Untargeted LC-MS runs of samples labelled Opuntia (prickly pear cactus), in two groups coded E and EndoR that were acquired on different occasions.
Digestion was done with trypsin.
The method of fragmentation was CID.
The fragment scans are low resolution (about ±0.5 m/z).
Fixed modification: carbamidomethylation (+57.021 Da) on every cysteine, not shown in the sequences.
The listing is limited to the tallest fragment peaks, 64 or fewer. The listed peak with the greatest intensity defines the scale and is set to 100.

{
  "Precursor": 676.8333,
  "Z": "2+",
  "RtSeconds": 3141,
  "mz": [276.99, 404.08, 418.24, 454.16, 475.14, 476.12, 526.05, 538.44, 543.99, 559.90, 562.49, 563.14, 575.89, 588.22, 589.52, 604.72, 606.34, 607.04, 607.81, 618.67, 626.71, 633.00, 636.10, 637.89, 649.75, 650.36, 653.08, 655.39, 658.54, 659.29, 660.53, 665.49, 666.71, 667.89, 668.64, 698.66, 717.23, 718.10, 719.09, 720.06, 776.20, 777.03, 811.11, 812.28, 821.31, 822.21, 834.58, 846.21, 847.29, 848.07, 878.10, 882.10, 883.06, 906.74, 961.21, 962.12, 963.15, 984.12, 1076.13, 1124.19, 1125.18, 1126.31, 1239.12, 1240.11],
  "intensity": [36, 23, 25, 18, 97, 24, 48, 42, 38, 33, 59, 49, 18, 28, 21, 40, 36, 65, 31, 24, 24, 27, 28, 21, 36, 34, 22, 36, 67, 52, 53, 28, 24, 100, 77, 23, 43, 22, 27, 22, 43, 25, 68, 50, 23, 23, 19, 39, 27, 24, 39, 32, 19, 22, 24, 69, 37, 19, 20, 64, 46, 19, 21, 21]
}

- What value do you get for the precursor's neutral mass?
  The neutral mass is 1351.652 Da, from (m/z − 1.00728) × 2.

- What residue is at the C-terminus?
  Lysine, written K.

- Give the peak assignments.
  418.24 y4, 475.14 y5, 476.12 y5 isotope, 562.49 y10^2+, 588.22 y6, 636.10 b5, 667.89 parent-18^2+, 717.23 y7, 718.10 y7 isotope, 846.21 y8, 847.29 y8 isotope, 878.10 b7, 961.21 y9, 1124.19 y10, 1125.18 y10 isotope, 1239.12 y11, 1240.11 y11 isotope

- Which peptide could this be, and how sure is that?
  IDYDEEIGSALK
Match confidence: 99%

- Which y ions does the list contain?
  y4, y5, y6, y7, y8, y9, y10 and y11.

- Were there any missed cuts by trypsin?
  It has none.

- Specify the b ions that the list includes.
  b5 and b7.

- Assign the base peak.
  The peak at m/z 667.89 is the ion parent-18^2+, which here means the whole peptide after loss of water.